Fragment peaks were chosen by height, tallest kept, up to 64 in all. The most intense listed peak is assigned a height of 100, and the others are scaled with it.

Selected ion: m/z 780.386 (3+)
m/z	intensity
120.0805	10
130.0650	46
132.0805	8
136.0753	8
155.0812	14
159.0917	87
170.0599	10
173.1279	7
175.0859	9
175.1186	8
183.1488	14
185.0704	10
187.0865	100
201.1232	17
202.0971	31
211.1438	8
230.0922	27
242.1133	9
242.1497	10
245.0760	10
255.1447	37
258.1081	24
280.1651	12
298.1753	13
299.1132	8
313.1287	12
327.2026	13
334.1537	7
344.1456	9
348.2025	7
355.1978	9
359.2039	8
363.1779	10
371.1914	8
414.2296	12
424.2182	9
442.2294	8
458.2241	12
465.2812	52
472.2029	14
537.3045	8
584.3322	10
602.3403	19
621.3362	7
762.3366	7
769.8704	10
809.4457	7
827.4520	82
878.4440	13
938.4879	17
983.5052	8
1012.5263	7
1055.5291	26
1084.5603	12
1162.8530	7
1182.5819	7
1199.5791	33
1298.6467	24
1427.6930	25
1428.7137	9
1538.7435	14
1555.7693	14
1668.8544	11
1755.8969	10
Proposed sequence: [Carbamyl]-WSGPLSLQEVDEQPQHPLHV
Probability correct: 0.99
Mods: carbamylation on the N-terminus; Bonds covered: 11 of 19; Protein's organism: Homo sapiens; Observed mass: 2338.136 Da
What each peak is: 255.1447 is y2, 465.2812 is y4, 602.3403 is y5, 827.4520 is y7, 414.2296 is y7++, 1084.5603 is y9, 1199.5791 is y10, 1298.6467 is y11, 1427.6930 is y12, 878.4440 is y15++, 983.5052 is y17++, 1055.5291 is y19++, 230.0922 is b1, 938.4879 is y8-NH3, 769.8704 is y13-NH3++, 299.1132 is b2-H2O, 202.0971 is a1, 155.0812 is internal GP, 173.1279 is internal LS-CO, 183.1488 is internal PL-CO, 201.1232 is internal LS, 211.1438 is internal PL, 242.1133 is internal SGP, 242.1497 is internal LQ, 245.0760 is internal DE, 258.1081 is internal QE, 280.1651 is internal PLS-H2O, 298.1753 is internal PLS, 344.1456 is internal EVD, 348.2025 is internal HPL, 355.1978 is internal SGPL, 363.1779 is internal PQH, 371.1914 is internal LQE, 458.2241 is internal SLQE, 472.2029 is internal QEVD, 159.0917 is imm(W)

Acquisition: The sample was obtained from Homo sapiens. Sample details: clinical group: histologically normal; time: adult; material: monocytes; extract: basic reversed-phase peptide fractionation; method: basic reversed-phase fractionation, LTQ Orbitrap Elite; fraction: 13. Tandem mass spectra were obtained by HCD.